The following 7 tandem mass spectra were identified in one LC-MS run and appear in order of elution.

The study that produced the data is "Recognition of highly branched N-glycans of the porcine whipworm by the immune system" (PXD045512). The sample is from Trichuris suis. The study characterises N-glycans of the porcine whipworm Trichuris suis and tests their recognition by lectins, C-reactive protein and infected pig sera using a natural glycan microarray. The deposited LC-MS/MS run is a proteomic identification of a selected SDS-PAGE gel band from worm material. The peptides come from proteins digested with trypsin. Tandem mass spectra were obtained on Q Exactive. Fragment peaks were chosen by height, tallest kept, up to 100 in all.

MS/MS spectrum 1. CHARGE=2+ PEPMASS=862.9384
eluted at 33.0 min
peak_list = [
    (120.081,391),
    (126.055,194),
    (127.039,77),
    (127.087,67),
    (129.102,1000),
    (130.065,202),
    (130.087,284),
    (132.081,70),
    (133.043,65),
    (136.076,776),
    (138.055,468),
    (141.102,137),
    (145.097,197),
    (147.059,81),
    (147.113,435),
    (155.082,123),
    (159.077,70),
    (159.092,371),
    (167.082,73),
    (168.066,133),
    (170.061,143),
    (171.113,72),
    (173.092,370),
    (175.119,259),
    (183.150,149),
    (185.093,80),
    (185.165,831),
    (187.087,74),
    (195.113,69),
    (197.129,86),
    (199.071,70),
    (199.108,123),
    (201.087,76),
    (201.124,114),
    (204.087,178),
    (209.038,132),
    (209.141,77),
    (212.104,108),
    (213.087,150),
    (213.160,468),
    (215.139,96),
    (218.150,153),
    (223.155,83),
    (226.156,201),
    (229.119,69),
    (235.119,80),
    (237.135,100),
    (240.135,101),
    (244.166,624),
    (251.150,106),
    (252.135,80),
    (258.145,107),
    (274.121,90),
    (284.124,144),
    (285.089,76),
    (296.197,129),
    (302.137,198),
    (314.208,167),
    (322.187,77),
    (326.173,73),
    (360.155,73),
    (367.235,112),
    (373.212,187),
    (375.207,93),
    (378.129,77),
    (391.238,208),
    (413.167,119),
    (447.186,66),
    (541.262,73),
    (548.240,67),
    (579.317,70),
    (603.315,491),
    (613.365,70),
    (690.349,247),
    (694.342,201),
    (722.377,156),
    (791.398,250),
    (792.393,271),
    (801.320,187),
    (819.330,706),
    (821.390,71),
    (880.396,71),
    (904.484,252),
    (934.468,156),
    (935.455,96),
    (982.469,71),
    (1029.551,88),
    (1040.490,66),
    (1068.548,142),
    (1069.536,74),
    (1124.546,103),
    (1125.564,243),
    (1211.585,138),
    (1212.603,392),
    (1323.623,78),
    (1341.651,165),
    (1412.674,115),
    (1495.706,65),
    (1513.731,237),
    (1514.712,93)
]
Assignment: VITAESGYLTSPDFPK (very strong)
Elemental formula: C79H121N17O26
Fragment ions: [(147.113, "y1 +K"), (244.166, "y2 +P"), (391.238, "y3 +F"), (603.315, "y5 +PD"), (690.349, "y6 +S"), (791.398, "y7 +T"), (904.484, "y8 +L"), (1124.546, "y10 +GY"), (1211.585, "y11 +S"), (213.160, "b2 +VI"), (314.208, "b3 +T"), (821.390, "b8"), (129.102, "y1-H2O"), (130.087, "y1-NH3"), (226.156, "y2-H2O"), (1323.623, "y12-NH3"), (1495.706, "y14-NH3"), (296.197, "b3-H2O"), (367.235, "b4-H2O"), (185.165, "a2"), (284.124, "int(TAE-H2O)"), (302.137, "int(TAE)"), (360.155, "int(PDF)"), (447.186, "int(SPDF)"), (120.081, "imm F"), (136.076, "imm Y")]

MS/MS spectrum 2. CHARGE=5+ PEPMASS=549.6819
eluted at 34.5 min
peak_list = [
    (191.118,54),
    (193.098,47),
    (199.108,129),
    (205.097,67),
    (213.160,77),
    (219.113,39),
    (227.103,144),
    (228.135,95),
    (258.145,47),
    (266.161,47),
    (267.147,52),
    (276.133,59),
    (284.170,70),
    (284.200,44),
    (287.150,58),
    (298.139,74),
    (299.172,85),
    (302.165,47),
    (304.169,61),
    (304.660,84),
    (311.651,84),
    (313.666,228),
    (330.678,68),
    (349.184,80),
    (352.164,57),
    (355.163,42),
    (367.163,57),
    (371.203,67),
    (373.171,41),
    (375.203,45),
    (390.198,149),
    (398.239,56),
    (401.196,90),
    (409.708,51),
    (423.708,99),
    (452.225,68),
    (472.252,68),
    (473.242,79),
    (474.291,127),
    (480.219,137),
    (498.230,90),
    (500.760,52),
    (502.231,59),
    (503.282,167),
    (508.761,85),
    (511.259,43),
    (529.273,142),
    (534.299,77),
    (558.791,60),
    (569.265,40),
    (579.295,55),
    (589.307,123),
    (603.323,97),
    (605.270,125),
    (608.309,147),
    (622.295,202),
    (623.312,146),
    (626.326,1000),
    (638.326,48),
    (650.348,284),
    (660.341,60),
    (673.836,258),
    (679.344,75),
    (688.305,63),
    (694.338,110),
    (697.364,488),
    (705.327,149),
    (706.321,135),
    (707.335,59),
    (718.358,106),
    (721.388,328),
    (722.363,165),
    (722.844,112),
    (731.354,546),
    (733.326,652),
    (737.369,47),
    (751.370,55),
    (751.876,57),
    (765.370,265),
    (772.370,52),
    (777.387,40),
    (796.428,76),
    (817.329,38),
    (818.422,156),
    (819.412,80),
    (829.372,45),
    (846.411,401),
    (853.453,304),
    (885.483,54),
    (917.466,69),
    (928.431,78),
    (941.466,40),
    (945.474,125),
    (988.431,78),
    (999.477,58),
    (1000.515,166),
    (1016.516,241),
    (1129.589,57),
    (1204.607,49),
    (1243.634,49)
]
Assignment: FREDGQLVAINPEAGFFGVAPGTSHK (very strong)
Elemental formula: C124H186N34O37
Fragment ions: [(284.170, "y2 +HK"), (371.203, "y3 +S"), (472.252, "y4 +T"), (529.273, "y5 +G"), (626.326, "y6 +P"), (313.666, "y6++"), (697.364, "y7 +A"), (349.184, "y7++"), (796.428, "y8 +V"), (853.453, "y9 +G"), (1000.515, "y10 +F"), (500.760, "y10++"), (1204.607, "y12 +GF"), (638.326, "y13++ +A"), (751.370, "y15++ +PE"), (605.270, "b5"), (733.326, "b6 +Q"), (367.163, "b6++"), (846.411, "b7 +L"), (423.708, "b7++"), (945.474, "b8 +V"), (473.242, "b8++"), (1016.516, "b9 +A"), (508.761, "b9++"), (1129.589, "b10 +I"), (1243.634, "b11 +N"), (266.161, "y2-H2O"), (267.147, "y2-NH3"), (511.259, "y5-H2O"), (608.309, "y6-H2O"), (304.660, "y6-H2O++"), (679.344, "y7-H2O"), (694.338, "y14-NH3++"), (941.466, "y19-NH3++"), (287.150, "b2-NH3"), (829.372, "b7-NH3"), (999.477, "b9-NH3"), (705.327, "a6"), (199.108, "int(PE-CO)"), (205.097, "int(GF)"), (213.160, "int(LV)"), (227.103, "int(PE)"), (228.135, "int(IN)"), (276.133, "int(AGF)"), (298.139, "int(PEA)"), (299.172, "int(GQL)"), (352.164, "int(GFF)"), (355.163, "int(PEAG)"), (375.203, "int(FGVA)"), (398.239, "int(GQLV)"), (480.219, "int(PGTSH)"), (502.231, "int(PEAGF)"), (751.876, "y15++ M+1")]

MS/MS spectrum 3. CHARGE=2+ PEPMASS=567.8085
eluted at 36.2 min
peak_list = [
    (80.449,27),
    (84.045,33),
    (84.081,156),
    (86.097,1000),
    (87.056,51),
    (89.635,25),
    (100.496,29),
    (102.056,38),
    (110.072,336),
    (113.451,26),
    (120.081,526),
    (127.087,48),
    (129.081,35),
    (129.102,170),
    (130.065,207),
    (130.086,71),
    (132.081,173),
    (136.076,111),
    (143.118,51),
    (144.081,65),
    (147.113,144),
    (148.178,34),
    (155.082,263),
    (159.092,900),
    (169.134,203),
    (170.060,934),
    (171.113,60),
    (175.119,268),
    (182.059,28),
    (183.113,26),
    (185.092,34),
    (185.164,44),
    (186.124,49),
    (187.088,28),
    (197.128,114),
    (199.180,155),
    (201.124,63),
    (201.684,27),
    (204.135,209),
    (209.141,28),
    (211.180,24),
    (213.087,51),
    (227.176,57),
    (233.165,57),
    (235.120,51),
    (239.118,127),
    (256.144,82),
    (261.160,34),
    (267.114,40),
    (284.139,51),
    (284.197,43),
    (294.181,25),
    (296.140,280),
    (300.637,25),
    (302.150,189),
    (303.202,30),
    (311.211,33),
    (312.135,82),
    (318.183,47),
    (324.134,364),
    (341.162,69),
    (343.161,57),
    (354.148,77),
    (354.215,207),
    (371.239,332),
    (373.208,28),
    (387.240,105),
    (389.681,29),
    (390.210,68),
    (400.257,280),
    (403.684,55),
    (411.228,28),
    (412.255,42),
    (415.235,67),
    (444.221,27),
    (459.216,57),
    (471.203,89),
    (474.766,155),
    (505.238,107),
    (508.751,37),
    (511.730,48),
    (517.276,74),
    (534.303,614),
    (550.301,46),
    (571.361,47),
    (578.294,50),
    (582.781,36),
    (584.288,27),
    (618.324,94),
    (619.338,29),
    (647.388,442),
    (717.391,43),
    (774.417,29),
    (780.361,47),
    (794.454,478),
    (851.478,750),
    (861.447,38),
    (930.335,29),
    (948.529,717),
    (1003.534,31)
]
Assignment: WPGFIYPVR (very strong)
Elemental formula: C58H79N13O11
Fragment ions: [(175.119, "y1 +R"), (371.239, "y3 +PV"), (534.303, "y4 +Y"), (647.388, "y5 +I"), (794.454, "y6 +F"), (851.478, "y7 +G"), (948.529, "y8 +P"), (474.766, "y8++"), (284.139, "b2 +WP"), (341.162, "b3 +G"), (354.215, "y3-NH3"), (517.276, "y4-NH3"), (256.144, "a2"), (127.087, "int(PG-CO)"), (155.082, "int(PG)"), (169.134, "int(PV-CO)"), (197.128, "int(PV)"), (233.165, "int(FI-CO)"), (261.160, "int(FI)"), (302.150, "int(PGF)"), (318.183, "int(GFI)"), (415.235, "int(PGFI)"), (578.294, "int(PGFIY)"), (86.097, "imm L/I"), (120.081, "imm F"), (136.076, "imm Y"), (159.092, "imm W")]

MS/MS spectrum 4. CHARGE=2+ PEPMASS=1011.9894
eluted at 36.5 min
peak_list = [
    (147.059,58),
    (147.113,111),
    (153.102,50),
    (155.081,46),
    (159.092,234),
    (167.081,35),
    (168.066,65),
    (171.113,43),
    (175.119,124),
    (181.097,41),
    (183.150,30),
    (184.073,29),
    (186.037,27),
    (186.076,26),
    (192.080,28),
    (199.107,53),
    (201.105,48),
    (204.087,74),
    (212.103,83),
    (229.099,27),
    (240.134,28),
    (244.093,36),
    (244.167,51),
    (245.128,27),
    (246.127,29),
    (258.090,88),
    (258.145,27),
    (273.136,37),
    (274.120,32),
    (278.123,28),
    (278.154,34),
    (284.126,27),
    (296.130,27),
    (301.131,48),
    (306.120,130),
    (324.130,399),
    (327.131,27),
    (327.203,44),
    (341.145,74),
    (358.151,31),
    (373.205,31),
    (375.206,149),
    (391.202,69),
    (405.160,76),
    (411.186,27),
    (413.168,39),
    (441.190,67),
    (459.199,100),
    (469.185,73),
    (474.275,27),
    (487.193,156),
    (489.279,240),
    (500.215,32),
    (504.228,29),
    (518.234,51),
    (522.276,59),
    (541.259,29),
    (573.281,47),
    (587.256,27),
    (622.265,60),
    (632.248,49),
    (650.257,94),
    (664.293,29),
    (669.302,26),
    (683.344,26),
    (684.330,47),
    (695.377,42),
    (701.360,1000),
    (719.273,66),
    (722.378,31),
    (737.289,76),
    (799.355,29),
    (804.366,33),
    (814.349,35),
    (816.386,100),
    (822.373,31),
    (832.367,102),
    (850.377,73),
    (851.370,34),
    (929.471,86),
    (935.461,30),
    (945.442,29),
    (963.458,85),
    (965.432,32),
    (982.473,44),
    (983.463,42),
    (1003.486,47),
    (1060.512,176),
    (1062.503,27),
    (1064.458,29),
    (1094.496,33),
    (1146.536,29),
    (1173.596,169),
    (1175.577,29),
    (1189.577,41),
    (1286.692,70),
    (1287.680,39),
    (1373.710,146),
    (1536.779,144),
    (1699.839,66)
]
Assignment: EGHYYSLLMIDPDNLSR (strong)
Elemental formula: C89H135N23O29S
Fragment ions: [(175.119, "y1 +R"), (489.279, "y4 +NLS"), (701.360, "y6 +PD"), (816.386, "y7 +D"), (929.471, "y8 +I"), (1060.512, "y9 +M"), (1173.596, "y10 +L"), (1373.710, "y12 +SL"), (1536.779, "y13 +Y"), (1699.839, "y14 +Y"), (324.130, "b3 +EGH"), (487.193, "b4 +Y"), (650.257, "b5 +Y"), (737.289, "b6 +S"), (850.377, "b7 +L"), (963.458, "b8 +L"), (1094.496, "b9 +M"), (245.128, "y2-NH3"), (683.344, "y6-H2O"), (684.330, "y6-NH3"), (799.355, "y7-NH3"), (306.120, "b3-H2O"), (469.185, "b4-H2O"), (632.248, "b5-H2O"), (719.273, "b6-H2O"), (832.367, "b7-H2O"), (945.442, "b8-H2O"), (1189.577, "b10-H2O"), (459.199, "a4"), (622.265, "a5"), (935.461, "a8"), (273.136, "int(HY-CO)"), (301.131, "int(HY)"), (327.131, "int(PDN)"), (358.151, "int(GHY)")]

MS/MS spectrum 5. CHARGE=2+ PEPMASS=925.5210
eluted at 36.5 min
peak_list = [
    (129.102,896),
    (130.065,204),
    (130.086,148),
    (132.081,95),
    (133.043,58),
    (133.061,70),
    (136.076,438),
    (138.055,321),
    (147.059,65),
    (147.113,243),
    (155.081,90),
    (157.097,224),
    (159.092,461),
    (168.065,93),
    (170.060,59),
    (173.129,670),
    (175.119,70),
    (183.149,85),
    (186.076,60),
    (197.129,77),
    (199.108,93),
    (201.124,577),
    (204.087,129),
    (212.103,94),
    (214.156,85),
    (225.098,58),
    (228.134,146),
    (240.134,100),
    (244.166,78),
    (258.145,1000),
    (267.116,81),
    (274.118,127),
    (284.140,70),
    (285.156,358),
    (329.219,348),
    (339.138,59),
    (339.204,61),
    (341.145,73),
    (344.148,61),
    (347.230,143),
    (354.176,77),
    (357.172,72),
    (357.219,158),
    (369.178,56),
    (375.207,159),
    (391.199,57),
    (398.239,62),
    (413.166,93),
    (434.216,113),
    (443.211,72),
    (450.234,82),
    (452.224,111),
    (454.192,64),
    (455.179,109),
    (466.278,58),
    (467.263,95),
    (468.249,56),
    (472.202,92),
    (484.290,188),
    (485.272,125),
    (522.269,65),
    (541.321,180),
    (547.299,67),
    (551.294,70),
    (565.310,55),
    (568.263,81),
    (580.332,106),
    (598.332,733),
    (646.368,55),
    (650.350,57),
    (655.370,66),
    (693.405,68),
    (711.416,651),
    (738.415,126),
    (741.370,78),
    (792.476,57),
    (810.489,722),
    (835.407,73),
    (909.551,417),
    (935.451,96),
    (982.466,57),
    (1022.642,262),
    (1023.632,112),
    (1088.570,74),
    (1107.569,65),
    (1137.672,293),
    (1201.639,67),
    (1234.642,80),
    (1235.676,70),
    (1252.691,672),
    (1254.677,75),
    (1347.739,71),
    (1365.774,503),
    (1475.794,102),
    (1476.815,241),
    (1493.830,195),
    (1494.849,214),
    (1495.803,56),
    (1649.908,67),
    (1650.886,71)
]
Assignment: SIGVQLDDLVVLGGHSIK (very strong)
Elemental formula: C82H140N22O26
Fragment ions: [(147.113, "y1 +K"), (347.230, "y3 +SI"), (484.290, "y4 +H"), (598.332, "y6 +GG"), (711.416, "y7 +L"), (810.489, "y8 +V"), (909.551, "y9 +V"), (1022.642, "y10 +L"), (1137.672, "y11 +D"), (1365.774, "y13 +LD"), (1493.830, "y14 +Q"), (1649.908, "y16 +GV"), (201.124, "b2 +SI"), (258.145, "b3 +G"), (357.219, "b4 +V"), (485.272, "b5 +Q"), (129.102, "y1-H2O"), (130.086, "y1-NH3"), (329.219, "y3-H2O"), (466.278, "y4-H2O"), (693.405, "y7-H2O"), (792.476, "y8-H2O"), (1476.815, "y14-NH3"), (738.415, "y14-H2O++"), (240.134, "b3-H2O"), (339.204, "b4-H2O"), (467.263, "b5-H2O"), (468.249, "b5-NH3"), (1235.676, "b12-NH3"), (173.129, "a2"), (157.097, "int(GV)"), (225.098, "int(HS)"), (228.134, "int(VQ)"), (285.156, "int(GVQ)"), (344.148, "int(LDD)"), (398.239, "int(IGVQ)"), (443.211, "int(DDLV)"), (472.202, "int(QLDD)")]

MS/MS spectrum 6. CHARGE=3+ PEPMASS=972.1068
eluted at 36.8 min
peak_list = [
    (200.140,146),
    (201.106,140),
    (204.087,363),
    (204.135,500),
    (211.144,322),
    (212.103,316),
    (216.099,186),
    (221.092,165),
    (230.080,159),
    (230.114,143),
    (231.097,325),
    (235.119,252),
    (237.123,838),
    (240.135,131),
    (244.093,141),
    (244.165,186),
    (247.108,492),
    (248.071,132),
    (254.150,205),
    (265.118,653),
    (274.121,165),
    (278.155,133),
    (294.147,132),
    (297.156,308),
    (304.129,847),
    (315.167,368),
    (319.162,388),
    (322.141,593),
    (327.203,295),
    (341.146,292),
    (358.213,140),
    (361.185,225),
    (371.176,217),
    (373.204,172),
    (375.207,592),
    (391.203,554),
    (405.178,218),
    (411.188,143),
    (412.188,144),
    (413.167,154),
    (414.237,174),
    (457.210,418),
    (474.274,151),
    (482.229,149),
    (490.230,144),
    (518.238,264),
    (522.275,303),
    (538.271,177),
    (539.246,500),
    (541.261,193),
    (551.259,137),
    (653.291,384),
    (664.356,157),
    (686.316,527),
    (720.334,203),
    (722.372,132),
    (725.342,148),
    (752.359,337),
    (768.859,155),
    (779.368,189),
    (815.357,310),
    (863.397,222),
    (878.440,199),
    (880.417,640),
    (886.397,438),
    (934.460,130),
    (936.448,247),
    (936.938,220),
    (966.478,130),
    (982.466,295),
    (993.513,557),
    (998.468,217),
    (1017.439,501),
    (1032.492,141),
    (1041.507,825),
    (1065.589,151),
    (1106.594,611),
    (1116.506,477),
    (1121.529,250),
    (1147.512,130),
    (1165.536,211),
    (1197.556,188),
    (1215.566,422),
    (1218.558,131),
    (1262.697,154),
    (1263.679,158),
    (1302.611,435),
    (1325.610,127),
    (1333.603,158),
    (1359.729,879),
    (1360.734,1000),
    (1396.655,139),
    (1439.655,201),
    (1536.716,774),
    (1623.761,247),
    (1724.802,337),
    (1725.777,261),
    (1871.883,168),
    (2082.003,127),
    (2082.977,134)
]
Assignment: YTGYTSC[Carbamidomethyl]PLFTSPHSVVMAEFGYDGK (very strong)
Elemental formula: C132H188N30O41S2
Fragment ions: [(204.135, "y2 +GK"), (319.162, "y3 +D"), (482.229, "y4 +Y"), (539.246, "y5 +G"), (686.316, "y6 +F"), (815.357, "y7 +E"), (886.397, "y8 +A"), (1017.439, "y9 +M"), (1116.506, "y10 +V"), (1215.566, "y11 +V"), (1302.611, "y12 +S"), (1439.655, "y13 +H"), (720.334, "y13++"), (1536.716, "y14 +P"), (768.859, "y14++"), (1623.761, "y15 +S"), (1724.802, "y16 +T"), (1871.883, "y17 +F"), (936.448, "y17++"), (2082.003, "y19 +PL"), (1041.507, "y19++"), (1121.529, "y20++ +C[Carbamidomethyl]"), (1325.610, "y24++"), (265.118, "b2 +YT"), (322.141, "b3 +G"), (1197.556, "y11-H2O"), (1032.492, "y19-H2O++"), (247.108, "b2-H2O"), (304.129, "b3-H2O"), (237.123, "a2"), (294.147, "a3"), (211.144, "int(PL)"), (221.092, "int(GY)"), (235.119, "int(PH)"), (248.071, "int(SC[Carbamidomethyl])"), (358.213, "int(PLF)"), (371.176, "int(C[Carbamidomethyl]PL)"), (405.178, "int(AEFG)")]

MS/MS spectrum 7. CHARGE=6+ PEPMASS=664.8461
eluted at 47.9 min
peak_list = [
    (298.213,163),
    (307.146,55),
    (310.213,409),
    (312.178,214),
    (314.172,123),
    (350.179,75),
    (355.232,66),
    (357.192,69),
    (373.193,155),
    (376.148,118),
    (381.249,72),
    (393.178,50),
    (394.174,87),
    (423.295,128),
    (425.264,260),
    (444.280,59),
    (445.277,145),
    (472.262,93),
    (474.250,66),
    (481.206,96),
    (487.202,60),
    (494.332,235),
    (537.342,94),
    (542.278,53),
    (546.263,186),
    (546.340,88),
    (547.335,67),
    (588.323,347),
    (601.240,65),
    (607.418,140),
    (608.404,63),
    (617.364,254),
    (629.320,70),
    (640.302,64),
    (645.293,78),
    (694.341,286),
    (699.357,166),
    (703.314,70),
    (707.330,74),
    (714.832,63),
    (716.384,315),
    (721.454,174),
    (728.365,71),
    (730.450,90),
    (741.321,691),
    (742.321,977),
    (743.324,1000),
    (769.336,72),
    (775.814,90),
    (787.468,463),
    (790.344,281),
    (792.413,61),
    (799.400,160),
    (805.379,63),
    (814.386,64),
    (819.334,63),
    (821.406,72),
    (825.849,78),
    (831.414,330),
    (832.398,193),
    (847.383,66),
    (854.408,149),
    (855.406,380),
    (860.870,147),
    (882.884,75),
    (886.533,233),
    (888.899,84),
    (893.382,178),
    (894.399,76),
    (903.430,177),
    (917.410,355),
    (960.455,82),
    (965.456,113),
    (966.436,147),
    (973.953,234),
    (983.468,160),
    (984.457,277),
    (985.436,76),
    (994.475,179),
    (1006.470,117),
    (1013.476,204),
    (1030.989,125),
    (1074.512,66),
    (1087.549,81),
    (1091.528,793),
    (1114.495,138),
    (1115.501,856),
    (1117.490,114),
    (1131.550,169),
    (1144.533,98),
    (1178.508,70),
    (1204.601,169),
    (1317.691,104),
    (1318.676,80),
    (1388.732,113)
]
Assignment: NIPVILALIGIWYHNFFGC[Carbamidomethyl]ETHALLPYDQYLHR (strong)
Elemental formula: C190H275N47O46S
Fragment ions: [(312.178, "y2 +HR"), (425.264, "y3 +L"), (588.323, "y4 +Y"), (716.384, "y5 +Q"), (831.414, "y6 +D"), (994.475, "y7 +Y"), (1091.528, "y8 +P"), (546.263, "y8++"), (1204.601, "y9 +L"), (1317.691, "y10 +L"), (1388.732, "y11 +A"), (707.330, "y17+++"), (894.399, "y21+++"), (537.342, "b5"), (721.454, "b7 +LA"), (699.357, "y5-NH3"), (350.179, "y5-NH3++"), (814.386, "y6-NH3"), (1074.512, "y8-NH3"), (298.213, "int(ILA)"), (310.213, "int(IPV)"), (355.232, "int(ALIG)"), (357.192, "int(GIW)"), (376.148, "int(PYD)"), (423.295, "int(IPVI)"), (494.332, "int(PVILA)"), (607.418, "int(PVILAL)")]